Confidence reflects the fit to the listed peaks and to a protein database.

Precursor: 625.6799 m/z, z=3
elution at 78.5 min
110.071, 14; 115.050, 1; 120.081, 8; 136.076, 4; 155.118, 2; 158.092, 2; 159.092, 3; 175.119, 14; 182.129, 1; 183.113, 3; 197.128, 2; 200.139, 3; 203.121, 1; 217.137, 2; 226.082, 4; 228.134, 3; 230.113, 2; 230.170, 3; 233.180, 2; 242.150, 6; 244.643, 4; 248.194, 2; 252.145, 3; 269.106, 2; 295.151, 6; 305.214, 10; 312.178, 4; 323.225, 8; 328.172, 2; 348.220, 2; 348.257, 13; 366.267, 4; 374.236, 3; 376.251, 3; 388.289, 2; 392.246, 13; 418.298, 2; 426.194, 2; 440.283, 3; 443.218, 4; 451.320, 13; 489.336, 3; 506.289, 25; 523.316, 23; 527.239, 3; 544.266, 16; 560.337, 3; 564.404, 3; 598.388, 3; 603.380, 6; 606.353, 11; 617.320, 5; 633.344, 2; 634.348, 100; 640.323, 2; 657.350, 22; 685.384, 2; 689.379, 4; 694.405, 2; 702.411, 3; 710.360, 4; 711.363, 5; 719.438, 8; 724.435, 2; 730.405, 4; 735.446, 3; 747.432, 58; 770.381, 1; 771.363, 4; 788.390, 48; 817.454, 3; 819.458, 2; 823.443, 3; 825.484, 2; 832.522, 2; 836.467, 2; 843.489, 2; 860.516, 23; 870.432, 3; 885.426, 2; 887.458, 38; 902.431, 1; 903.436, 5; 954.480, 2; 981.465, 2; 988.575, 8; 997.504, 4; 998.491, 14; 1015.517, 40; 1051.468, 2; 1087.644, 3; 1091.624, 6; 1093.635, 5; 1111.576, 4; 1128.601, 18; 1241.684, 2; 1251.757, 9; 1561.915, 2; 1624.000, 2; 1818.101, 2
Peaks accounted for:
- y1 +R, 175.119
- y2 +H, 312.178
- y3 +M, 443.218
- y4 +T, 544.266
- y5 +L, 657.350
- y6 +M, 788.390
- y7 +V, 887.458
- y8 +Q, 1015.517
- y9 +L, 1128.601
- y10 +L, 1241.684
- b1 +[TMTpro]-S, 392.246
- b2 +N, 506.289
- b3 +Q, 634.348
- b4 +L, 747.432
- b5 +L, 860.516
- b6 +Q, 988.575
- b7 +V, 1087.644
- y1-NH3, 158.092
- y2-NH3, 295.151
- y3-NH3, 426.194
- y4-NH3, 527.239
- y5-NH3, 640.323
- y6-H2O, 770.381
- y6-NH3, 771.363
- y7-NH3, 870.432
- y8-H2O, 997.504
- y8-NH3, 998.491
- y9-NH3, 1111.576
- b3-NH3, 617.320
- b4-NH3, 730.405
- b5-NH3, 843.489
- a3, 606.353
- a4, 719.438
- a5, 832.522
- QV-CO internal, 200.139
- QV internal, 228.134
- QL internal, 242.150
- MH internal, 269.106
- Imm-H, 110.071
- intact tag, 305.214
Top candidate: [TMTpro]-SNQLLQVMLTMHR, 99%
Molecular formula: C74[13C]7H140N22[15N]2O22S2; Precursor error: -0.7 ppm; Cleavages seen: 12 of 12; Source protein: RAS guanyl-releasing protein 1 (Rasgrp1, Q9R1K8); Location: 82-94; Observed mass: 1874.018 Da; Stretches of unproven order: none

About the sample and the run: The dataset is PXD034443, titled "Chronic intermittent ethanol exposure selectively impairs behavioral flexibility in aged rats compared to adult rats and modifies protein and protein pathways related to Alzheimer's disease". Taxon: Rattus norvegicus. The sample: material: hippocampus; time: aged (70 weeks old at start); tmt mix: ethanol gavage and water gavage rats; fraction: 21. The peptides result from digestion with trypsin. Tandem mass spectra were obtained on Q Exactive HF.